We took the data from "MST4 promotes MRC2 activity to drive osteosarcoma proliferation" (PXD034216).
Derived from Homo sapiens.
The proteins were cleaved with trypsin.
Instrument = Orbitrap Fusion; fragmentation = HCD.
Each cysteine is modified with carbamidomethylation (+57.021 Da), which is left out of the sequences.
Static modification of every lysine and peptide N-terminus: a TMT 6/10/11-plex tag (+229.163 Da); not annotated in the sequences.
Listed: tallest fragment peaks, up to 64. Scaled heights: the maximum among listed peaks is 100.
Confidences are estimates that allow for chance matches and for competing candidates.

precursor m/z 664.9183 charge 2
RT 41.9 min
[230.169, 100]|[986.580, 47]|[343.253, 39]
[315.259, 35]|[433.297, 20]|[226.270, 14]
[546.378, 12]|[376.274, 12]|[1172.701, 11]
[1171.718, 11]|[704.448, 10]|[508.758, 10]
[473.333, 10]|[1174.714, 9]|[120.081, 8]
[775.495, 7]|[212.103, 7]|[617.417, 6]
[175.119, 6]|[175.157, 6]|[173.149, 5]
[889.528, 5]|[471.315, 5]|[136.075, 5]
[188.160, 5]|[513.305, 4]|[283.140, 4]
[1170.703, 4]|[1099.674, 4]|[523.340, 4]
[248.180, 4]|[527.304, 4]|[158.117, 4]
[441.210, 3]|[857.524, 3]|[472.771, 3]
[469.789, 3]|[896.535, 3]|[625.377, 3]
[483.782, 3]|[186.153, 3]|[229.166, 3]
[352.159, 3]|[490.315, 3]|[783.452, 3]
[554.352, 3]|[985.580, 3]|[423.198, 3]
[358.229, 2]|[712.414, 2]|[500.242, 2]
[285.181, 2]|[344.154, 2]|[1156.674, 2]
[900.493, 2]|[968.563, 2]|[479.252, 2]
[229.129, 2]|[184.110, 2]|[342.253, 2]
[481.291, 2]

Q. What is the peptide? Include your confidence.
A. LPNASALGK
How sure: 99%
Alternative assignments: -

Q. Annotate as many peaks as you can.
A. 230.17 is cleaved tag, 986.58 is y8, 343.25 is b1, 315.26 is a1, 433.30 is y2, 546.38 is y3, 376.27 is y1, 704.45 is y5, 775.50 is y6, 212.10 is internal PN, 617.42 is y4, 889.53 is y7, 283.14 is internal PNA, 441.21 is internal PNASA, 896.54 is b7, 625.38 is b4, 783.45 is b6, 554.35 is b3, 712.41 is b5, 344.15 is internal NASA, 968.56 is y8-H2O, 184.11 is internal PN-CO

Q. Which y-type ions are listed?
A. y1, y2, y3, y4, y5, y6, y7 and y8.